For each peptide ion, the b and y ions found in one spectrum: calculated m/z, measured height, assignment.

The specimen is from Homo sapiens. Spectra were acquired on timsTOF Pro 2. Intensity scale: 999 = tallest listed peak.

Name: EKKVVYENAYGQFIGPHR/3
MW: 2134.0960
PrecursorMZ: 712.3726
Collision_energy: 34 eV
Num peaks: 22
386.24 191 b3
409.23 168 y3
456.25 496 y8++
466.25 397 y4
485.31 191 b4
531.28 930 b9++
537.78 244 y9++
579.34 534 y5
584.38 297 b5
630.32 99 y11++
641.33 92 b11++
705.36 381 b12++
726.40 999 y6
825.90 275 y14++
854.46 206 y7
876.48 381 b7
911.48 397 y8
912.47 191 b16++
939.49 511 y16++
1061.56 168 b9
1074.55 168 y9
1145.59 160 y10

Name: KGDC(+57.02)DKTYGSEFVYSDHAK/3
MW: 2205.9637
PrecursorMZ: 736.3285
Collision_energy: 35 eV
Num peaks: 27
218.15 107 y2
355.21 247 y3
403.18 999 b7++
461.18 301 b4
470.24 258 y4
484.71 601 b8++
557.27 870 y5
576.21 365 b5
591.77 301 y10++
621.26 580 b11++
694.79 935 b12++
704.30 129 b6
720.33 118 y6
744.33 687 b13++
752.34 118 y13++
805.35 483 b7
819.40 569 y7
966.47 236 y8
1025.44 784 b9
1030.94 408 b18++
1039.94 301 y18++
1095.51 215 y9
1112.47 709 b10
1239.56 258 y11
1402.63 107 y12
1487.65 107 b13
1503.68 129 y13

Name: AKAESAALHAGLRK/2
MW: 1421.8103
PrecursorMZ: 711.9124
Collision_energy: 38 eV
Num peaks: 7
400.22 234 b4
681.42 780 y6
794.50 593 y7
1023.61 500 y10
1120.61 312 b12
1152.65 328 y11
1223.69 999 y12

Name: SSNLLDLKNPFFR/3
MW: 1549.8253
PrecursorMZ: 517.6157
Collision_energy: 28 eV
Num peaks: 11
404.73 893 y6++
469.26 881 y3
518.78 165 y8++
566.31 306 y4
575.32 317 y9++
631.87 999 y10++
680.35 400 y5
688.89 176 y11++
808.45 141 y6
921.53 129 y7
1036.56 846 y8

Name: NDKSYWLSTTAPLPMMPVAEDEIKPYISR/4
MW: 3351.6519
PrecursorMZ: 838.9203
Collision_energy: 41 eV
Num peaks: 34
262.15 50 y2
358.17 336 b3
375.24 302 y3
397.68 206 b6++
454.22 227 b7++
497.74 483 b8++
538.30 105 y4
560.80 285 y9++
608.27 88 b5
625.32 88 y10++
635.35 390 y5
660.84 97 y11++
710.38 185 y12++
739.37 160 b13++
758.90 260 y13++
763.45 50 y6
794.35 243 b6
824.42 197 y14++
876.53 256 y7
889.94 575 y15++
907.43 172 b7
938.47 999 y16++
967.46 231 b17++
995.01 50 y17++
1005.57 42 y8
1043.54 235 y18++
1079.06 130 y19++
1120.60 214 y9
1249.64 214 y10
1267.60 101 b11
1320.68 55 y11
1419.75 105 y12
1454.73 113 y25++
1516.80 357 y13

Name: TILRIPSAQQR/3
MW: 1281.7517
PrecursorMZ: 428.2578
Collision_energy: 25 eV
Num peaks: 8
343.68 754 y6++
391.25 999 b7++
400.22 999 y7++
484.32 193 b4
589.31 999 y5
597.41 386 b5
686.36 841 y6
799.44 403 y7

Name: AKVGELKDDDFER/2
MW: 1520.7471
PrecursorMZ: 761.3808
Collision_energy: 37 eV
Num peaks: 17
299.21 999 b3
451.23 421 y3
485.27 301 b5
566.26 144 y4
598.36 470 b6
681.28 493 y5
726.45 445 b7
796.31 710 y6
841.48 722 b8
924.41 578 y7
956.50 277 b9
1037.49 337 y8
1071.53 518 b10
1166.53 662 y9
1223.55 951 y10
1322.62 349 y11
1347.64 120 b12

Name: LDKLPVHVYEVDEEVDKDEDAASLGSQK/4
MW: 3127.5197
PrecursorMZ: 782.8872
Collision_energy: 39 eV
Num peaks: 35
275.17 490 y2
357.21 206 b3
362.20 588 y3
381.21 235 y8++
402.24 999 b7++
419.22 979 y4
451.78 500 b8++
470.30 245 b4
532.31 548 y5
533.31 441 b9++
567.35 362 b5
597.83 98 b10++
619.34 685 y6
624.81 362 y12++
666.42 215 b6
682.32 480 y13++
690.38 490 y7
731.85 304 y14++
761.42 137 y8
796.38 685 y15++
803.48 108 b7
833.92 225 b14++
860.90 392 y16++
918.41 382 y17++
940.97 500 b16++
1005.48 323 y10
1032.47 215 y19++
1065.61 235 b9
1114.00 235 y20++
1120.51 509 y11
1163.53 548 y21++
1194.65 539 b10
1248.61 470 y12
1330.12 392 y24++
1363.63 98 y13

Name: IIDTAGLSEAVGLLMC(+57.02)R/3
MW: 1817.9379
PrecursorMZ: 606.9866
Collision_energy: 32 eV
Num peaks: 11
466.19 538 y3
571.31 121 b6
579.27 999 y4
684.39 274 b7
692.36 461 y5
749.38 615 y6
848.45 110 y7
900.47 274 b9
971.50 263 b10
1048.53 516 y9
1135.56 373 y10

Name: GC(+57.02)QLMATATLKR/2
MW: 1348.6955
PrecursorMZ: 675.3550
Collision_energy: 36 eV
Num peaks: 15
218.06 680 b2
303.21 425 y2
346.12 924 b3
416.30 340 y3
459.20 776 b4
517.35 861 y4
588.38 638 y5
590.24 255 b5
689.43 563 y6
760.47 999 y7
762.33 149 b7
891.51 500 y8
1004.59 733 y9
1132.65 393 y10
1175.59 287 b11

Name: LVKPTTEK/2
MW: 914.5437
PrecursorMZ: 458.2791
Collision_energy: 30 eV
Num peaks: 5
276.16 999 y2
377.20 688 y3
478.25 649 y4
575.30 649 y5
703.40 350 y6